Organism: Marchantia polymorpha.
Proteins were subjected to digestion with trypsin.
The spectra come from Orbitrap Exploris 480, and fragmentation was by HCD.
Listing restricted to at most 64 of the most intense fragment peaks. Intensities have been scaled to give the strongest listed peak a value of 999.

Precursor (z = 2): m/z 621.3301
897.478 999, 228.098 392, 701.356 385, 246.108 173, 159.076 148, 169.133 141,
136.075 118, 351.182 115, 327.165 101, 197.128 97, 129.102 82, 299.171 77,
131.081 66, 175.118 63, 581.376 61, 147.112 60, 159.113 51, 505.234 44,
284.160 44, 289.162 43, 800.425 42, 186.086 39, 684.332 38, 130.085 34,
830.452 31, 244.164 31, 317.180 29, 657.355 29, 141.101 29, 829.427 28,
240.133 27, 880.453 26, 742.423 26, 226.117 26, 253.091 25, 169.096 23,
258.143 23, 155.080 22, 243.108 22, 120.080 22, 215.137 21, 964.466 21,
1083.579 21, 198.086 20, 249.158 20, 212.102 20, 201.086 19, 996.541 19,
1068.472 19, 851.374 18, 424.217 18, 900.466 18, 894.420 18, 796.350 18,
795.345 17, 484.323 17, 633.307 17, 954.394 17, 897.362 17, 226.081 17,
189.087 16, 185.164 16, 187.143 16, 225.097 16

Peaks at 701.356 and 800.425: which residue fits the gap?
The observed gap, 99.069, agrees with the residue mass of valine (V), 99.068.

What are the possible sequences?
SASVPVPVSENR (confidence 0.90)

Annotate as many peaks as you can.
y1 = 175.118, y2 = 289.162, y4 = 505.234, y6 = 701.356, y6(2+) = 351.182, y7 = 800.425, y8 = 897.478, y9 = 996.541, y10 = 1083.579, b2 = 159.076, b3 = 246.108, y6-NH3 = 684.332, y8-NH3 = 880.453, b3-H2O = 228.098, b4-H2O = 327.165, b5-H2O = 424.217, a2 = 131.081, int(VP-CO) = 169.133, int(VP) = 197.128, int(ASV-H2O) = 240.133, int(ASV) = 258.143, int(SVP) = 284.160

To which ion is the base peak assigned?
m/z 897.478 is assigned as y8, that is, the last 8 residues (PVPVSENR), charge 1+.

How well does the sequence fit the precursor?
The deviation from the calculated m/z of 621.3279 is +3.6 ppm.

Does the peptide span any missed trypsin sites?
None were missed.